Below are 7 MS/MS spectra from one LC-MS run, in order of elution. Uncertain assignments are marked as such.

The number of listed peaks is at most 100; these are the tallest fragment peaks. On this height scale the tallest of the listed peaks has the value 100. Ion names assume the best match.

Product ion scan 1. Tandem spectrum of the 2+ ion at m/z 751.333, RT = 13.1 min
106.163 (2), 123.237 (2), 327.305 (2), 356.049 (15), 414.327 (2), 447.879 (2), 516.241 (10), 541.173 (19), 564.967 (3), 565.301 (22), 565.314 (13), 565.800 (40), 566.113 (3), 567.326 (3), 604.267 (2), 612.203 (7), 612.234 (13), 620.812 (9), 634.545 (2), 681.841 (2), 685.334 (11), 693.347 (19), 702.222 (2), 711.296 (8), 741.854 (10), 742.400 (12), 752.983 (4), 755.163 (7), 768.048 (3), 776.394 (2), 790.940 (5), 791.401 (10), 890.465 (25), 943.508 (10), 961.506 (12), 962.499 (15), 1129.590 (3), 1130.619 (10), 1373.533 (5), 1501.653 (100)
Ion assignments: 541.173 (b4), 565.301 (y11²⁺), 612.203 (b5), 620.812 (y12-H2O²⁺), 791.401 (y7), 890.465 (y8), 943.508 (y9-H2O), 961.506 (y9), 1129.590 (y11)
Ranked matches:
1. Y(ph)EPAAVSEQGDKK, probability 90%
Molecular formula: C61H97N16O26P | Theoretical neutral mass: 1500.6498 Da | Intensity explained: 26%

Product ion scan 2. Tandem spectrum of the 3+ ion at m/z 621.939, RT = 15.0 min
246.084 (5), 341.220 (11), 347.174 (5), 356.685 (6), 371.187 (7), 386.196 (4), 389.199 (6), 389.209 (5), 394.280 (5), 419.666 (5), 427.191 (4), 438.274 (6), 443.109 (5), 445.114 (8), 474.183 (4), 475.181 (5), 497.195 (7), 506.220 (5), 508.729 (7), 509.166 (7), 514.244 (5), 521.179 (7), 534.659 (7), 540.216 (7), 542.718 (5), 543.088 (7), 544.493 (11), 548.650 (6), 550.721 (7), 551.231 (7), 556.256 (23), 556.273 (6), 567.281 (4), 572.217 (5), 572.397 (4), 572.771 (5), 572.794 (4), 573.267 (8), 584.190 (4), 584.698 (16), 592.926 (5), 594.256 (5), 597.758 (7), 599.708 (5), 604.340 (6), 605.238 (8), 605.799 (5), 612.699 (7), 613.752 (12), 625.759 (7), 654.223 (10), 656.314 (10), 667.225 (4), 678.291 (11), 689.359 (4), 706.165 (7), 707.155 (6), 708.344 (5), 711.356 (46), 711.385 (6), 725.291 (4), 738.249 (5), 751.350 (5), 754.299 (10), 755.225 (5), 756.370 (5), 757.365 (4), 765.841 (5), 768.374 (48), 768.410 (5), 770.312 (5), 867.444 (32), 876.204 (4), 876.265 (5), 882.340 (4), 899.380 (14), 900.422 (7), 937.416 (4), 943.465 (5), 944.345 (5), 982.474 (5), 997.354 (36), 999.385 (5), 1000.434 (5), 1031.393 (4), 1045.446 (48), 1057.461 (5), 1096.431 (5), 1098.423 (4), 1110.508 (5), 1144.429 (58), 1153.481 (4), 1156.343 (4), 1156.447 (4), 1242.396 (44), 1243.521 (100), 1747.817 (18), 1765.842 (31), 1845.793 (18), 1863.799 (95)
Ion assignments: 347.174 (y6-H2O²⁺), 540.216 (b9-NH3²⁺), 556.256 (y10²⁺), 605.799 (y11²⁺), 625.759 (b11²⁺), 654.223 (b5), 711.356 (y6), 751.350 (y7-NH3), 768.374 (y7), 867.444 (y8), 882.340 (b7), 899.380 (b8-H3PO4), 982.474 (y9), 997.354 (b8), 1096.431 (b9), 1863.799 (prec)
Ranked matches:
1. RSNS(ph)EVEDVGPTSHNR, probability 50%
2. RS(ph)NSEVEDVGPTSHNR, probability 40%
Too few site-determining ions to place the modification firmly.

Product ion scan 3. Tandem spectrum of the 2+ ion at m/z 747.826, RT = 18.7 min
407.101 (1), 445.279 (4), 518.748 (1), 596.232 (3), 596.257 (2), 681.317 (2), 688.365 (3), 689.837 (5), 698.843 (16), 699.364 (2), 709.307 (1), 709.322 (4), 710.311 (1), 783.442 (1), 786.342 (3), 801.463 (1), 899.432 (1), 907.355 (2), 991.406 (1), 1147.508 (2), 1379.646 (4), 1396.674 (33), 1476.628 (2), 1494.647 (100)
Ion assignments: 445.279 (y5), 518.748 (y10²⁺), 596.232 (b5), 688.365 (y8-H3PO4), 698.843 (prec-H3PO4²⁺), 709.322 (b6), 786.342 (y8), 801.463 (y9-H3PO4), 899.432 (y9), 1147.508 (y11-H2O), 1494.647 (prec)
Ranked matches:
1. AEEEHLS(ph)SSGGLAK, probability 40%
2. AEEEHLSSS(ph)GGLAK, probability 25%
3. AEEEHLSS(ph)SGGLAK, probability 25%
Too few site-determining ions to place the modification firmly.

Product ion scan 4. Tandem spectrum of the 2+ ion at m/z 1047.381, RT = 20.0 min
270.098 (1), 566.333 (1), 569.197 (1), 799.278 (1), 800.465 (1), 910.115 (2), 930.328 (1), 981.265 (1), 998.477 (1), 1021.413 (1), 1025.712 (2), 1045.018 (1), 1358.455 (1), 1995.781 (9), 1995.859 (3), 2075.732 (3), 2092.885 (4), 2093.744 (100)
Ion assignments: 569.197 (b5), 799.278 (b7), 2093.744 (prec)
Ranked matches:
1. KS(ph)SADTEFS(ph)DEC(cam)TTAER, probability 10%
2. KSS(ph)ADTEFS(ph)DEC(cam)TTAER, probability 10%
3. KS(ph)SADTEFSDEC(cam)TT(ph)AER, probability 10%
4. KS(ph)SADTEFSDEC(cam)T(ph)TAER, probability 10%
Too few site-determining ions to place the modification firmly.

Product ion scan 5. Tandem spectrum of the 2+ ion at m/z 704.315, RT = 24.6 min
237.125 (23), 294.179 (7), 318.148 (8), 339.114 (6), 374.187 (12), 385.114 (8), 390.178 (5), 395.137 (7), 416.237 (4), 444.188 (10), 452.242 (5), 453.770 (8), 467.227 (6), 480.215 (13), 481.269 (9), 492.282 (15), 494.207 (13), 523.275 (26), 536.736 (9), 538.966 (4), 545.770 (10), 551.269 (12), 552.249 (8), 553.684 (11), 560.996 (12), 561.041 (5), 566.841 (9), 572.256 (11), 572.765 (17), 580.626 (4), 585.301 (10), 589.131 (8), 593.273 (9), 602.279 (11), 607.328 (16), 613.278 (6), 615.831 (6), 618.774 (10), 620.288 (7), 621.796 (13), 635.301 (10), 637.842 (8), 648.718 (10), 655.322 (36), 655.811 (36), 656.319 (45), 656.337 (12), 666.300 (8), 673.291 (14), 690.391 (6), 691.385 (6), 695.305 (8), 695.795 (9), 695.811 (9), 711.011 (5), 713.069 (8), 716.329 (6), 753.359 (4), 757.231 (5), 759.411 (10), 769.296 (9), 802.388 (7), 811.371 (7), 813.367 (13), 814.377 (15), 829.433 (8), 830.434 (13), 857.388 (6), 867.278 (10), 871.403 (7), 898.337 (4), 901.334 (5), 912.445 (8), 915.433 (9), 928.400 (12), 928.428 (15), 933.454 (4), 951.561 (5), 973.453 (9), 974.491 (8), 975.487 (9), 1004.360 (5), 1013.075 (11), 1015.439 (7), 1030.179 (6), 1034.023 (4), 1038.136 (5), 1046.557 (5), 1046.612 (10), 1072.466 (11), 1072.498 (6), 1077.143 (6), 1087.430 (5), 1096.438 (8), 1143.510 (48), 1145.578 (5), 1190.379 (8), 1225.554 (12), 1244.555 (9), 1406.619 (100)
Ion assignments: 237.125 (a2), 294.179 (y2), 318.148 (b3-H2O), 480.215 (b5), 492.282 (y4), 523.275 (y11-H3PO4²⁺), 536.736 (y10²⁺), 572.256 (y11²⁺), 655.322 (prec-H3PO4²⁺), 690.391 (y6), 695.305 (prec-H2O²⁺), 695.795 (prec-NH3²⁺), 695.811 (prec-H2O²⁺ 13C), 759.411 (y7-H3PO4), 830.434 (y8-H3PO4), 857.388 (y7), 898.337 (b9-H2O), 915.433 (b10-H3PO4), 928.428 (y8), 974.491 (y10-H3PO4), 975.487 (y10-H3PO4 13C), 1015.439 (y9), 1072.466 (y10), 1096.438 (b11-H2O), 1143.510 (y11), 1244.555 (y12)
Ranked matches:
1. YTAGSAS(ph)PTPTFK, probability 70%
2. YTAGSASPT(ph)PTFK, probability 30%
Too few site-determining ions to place the modification firmly.

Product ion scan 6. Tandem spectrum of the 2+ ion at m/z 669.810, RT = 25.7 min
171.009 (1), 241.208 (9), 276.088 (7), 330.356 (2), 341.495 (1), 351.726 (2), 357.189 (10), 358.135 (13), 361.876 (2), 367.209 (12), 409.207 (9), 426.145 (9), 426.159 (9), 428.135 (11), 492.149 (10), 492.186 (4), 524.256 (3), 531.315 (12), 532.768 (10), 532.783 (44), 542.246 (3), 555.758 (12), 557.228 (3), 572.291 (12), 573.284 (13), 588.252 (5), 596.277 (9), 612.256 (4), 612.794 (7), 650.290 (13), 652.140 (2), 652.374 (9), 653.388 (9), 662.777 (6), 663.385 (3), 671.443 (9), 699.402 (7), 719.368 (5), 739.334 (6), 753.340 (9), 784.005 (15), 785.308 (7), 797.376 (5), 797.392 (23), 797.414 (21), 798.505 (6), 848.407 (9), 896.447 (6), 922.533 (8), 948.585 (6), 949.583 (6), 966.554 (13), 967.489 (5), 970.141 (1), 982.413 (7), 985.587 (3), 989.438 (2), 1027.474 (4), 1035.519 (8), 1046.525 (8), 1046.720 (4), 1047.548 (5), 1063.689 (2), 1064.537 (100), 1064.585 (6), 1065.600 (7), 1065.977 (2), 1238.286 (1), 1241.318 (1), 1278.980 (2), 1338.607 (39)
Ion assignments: 426.145 (b4-NH3), 524.256 (y10-NH3²⁺), 532.768 (y10²⁺), 542.246 (b5), 612.794 (y11²⁺), 699.402 (y7-H3PO4), 739.334 (b7-NH3), 797.376 (y7), 896.447 (y8), 966.554 (y10-H3PO4), 967.489 (y9), 1046.525 (y10-H2O), 1064.537 (y10), 1338.607 (prec)
Ranked matches:
1. NC(cam)PAVTLTS(ph)PAK, probability 65%
2. NC(cam)PAVTLT(ph)SPAK, probability 15%
3. NC(cam)PAVT(ph)LTSPAK, probability 5%
Too few site-determining ions to place the modification firmly.

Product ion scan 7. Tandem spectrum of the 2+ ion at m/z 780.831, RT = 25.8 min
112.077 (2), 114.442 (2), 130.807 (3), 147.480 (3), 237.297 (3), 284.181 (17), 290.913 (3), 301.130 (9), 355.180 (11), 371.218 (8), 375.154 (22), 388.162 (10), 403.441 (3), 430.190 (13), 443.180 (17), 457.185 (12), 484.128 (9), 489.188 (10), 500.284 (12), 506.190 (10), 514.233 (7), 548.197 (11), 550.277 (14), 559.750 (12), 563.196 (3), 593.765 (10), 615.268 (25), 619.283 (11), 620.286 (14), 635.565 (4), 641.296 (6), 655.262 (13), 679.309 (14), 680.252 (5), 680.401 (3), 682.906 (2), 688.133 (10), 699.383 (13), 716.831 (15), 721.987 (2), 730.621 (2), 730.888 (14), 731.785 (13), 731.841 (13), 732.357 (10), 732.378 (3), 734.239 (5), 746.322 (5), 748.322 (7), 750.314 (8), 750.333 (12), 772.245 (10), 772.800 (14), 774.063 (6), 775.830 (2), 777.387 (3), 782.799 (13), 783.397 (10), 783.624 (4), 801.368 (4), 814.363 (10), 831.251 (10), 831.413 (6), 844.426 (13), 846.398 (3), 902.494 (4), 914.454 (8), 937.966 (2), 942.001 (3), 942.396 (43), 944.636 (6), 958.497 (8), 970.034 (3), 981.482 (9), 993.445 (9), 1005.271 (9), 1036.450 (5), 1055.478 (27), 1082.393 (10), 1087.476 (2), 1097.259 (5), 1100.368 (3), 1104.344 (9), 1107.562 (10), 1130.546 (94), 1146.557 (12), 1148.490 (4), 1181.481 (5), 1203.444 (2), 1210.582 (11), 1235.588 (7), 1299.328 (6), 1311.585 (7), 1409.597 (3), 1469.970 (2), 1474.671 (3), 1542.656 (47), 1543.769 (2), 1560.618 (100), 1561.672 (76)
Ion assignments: 375.154 (b4), 500.284 (y5-H3PO4), 506.190 (b5), 593.765 (y10²⁺), 619.283 (b6), 731.841 (prec-H3PO4²⁺), 748.322 (b7), 844.426 (y8-H3PO4), 942.396 (y8), 1055.478 (y9)
Ranked matches:
1. SSAEMIENTNS(ph)LGK, probability 85%
2. SSAEMIENT(ph)NSLGK, probability 5%
Too few site-determining ions to place the modification firmly.
Molecular formula: C59H102N17O28PS | Theoretical neutral mass: 1559.6539 Da | Intensity explained: 15%

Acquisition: Organism of origin: Homo sapiens. Conditions of this sample: strain: HEK293T; material: cell lysate; extract: TiO2 phosphopeptide enrichment. The protein sample was treated with trypsin for digestion.